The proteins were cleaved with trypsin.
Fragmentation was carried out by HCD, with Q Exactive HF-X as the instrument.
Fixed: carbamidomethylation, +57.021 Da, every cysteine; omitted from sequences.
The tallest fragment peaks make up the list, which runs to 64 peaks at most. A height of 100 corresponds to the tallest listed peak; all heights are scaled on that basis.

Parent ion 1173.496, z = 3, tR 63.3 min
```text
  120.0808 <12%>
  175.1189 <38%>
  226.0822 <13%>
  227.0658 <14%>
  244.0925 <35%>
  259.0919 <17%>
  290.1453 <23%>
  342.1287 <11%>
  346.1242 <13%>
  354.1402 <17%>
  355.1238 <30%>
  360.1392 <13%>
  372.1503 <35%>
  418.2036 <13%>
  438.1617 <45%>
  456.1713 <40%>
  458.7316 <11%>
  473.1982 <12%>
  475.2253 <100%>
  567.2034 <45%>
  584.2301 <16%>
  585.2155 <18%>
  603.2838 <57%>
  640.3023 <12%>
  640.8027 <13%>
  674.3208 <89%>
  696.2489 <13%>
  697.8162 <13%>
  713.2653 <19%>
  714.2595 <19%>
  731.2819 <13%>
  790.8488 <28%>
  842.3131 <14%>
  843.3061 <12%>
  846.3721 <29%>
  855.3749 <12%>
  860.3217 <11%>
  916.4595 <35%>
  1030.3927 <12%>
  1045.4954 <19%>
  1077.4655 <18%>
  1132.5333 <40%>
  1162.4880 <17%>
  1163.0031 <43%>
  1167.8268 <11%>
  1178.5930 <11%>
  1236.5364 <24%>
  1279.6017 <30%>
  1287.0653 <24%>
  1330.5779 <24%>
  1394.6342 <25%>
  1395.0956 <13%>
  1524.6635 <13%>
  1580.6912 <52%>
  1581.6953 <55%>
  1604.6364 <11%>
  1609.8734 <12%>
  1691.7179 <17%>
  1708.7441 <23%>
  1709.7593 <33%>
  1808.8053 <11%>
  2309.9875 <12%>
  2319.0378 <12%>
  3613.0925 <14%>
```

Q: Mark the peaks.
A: 175.1189 = y1+, 290.1453 = y2+, 418.2036 = y3+, 475.2253 = y4+, 603.2838 = y5+, 674.3208 = y6+, 916.4595 = y7+, 458.7316 = y7++, 1045.4954 = y8+, 1132.5333 = y9+, 1279.6017 = y10+, 640.3023 = y10++, 1394.6342 = y11+, 697.8162 = y11++, 1580.6912 = y13+, 790.8488 = y13++, 1708.7441 = y14+, 244.0925 = b2+, 372.1503 = b3+, 473.1982 = b4+, 731.2819 = b6+, 860.3217 = b7+, 1691.7179 = y14-NH3+, 846.3721 = y14-NH3++, 226.0822 = b2-H2O+, 227.0658 = b2-NH3+, 354.1402 = b3-H2O+, 355.1238 = b3-NH3+, 456.1713 = b4-NH3+, 584.2301 = b5-H2O+, 585.2155 = b5-NH3+, 713.2653 = b6-H2O+, 714.2595 = b6-NH3+, 842.3131 = b7-H2O+, 843.3061 = b7-NH3+, 1030.3927 = b9-H2O+, 1167.8268 = p-NH3+++, 259.0919 = int. EE, 342.1287 = int. TEE-H2O, 346.1242 = int. EES, 360.1392 = int. TEE, 120.0808 = immonium F, 640.8027 = y10++ M+1, 1581.6953 = y13+ M+1, 1709.7593 = y14+ M+1

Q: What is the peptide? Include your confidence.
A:
1. QDQTEEESTFGNTDEVQGEDFSEK[GG]AQGQDR (very high, 99%)

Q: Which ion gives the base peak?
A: The signal at m/z 475.2253 corresponds to y4+, namely the last 4 residues (GQDR), charge 1+.

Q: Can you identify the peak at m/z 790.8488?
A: mz=790.8488; ion=y13++; description=the last 13 residues (GEDFSEKAQGQDR), charge 2+

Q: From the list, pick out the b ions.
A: b2, b3, b4, b6 and b7.

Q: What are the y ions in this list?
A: y1, y2, y3, y4, y5, y6, y7, y8, y9, y10, y11, y13 and y14.